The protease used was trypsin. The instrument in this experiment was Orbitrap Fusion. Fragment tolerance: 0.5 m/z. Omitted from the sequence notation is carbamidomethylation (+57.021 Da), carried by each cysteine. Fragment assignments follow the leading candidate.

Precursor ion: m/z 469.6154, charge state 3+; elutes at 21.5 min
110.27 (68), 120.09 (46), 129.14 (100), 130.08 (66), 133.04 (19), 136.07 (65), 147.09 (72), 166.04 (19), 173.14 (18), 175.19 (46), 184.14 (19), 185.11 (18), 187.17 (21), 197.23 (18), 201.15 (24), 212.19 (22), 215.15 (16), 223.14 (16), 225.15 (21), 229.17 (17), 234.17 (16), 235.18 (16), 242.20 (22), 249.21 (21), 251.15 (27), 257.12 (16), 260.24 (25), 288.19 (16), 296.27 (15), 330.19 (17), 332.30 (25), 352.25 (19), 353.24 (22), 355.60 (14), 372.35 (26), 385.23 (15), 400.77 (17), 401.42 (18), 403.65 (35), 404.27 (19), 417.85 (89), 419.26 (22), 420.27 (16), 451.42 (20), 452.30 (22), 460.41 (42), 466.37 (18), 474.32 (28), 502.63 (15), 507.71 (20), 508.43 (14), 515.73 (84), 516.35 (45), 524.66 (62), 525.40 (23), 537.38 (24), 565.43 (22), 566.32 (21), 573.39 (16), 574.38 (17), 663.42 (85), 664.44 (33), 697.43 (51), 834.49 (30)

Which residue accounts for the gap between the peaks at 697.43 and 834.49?
Subtraction gives 137.06, which matches the residue mass of histidine (H) (137.06).

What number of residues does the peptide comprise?
12 amino acid residues.

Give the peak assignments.
110.27 is imm. H, 129.14 is a1 or y1-H2O, 147.09 is y1, 242.20 is y2-H2O, 260.24 is y2, 353.24 is b3, 417.85 is b7²⁺ or y11³⁺, 460.41 is y4, 466.37 is b4, 474.32 is b8²⁺, 524.66 is b9²⁺, 537.38 is b5, 573.39 is y5, 574.38 is b10²⁺, 697.43 is b6, 834.49 is b7

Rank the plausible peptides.
RPVLACHITVLK
Reliability: 99%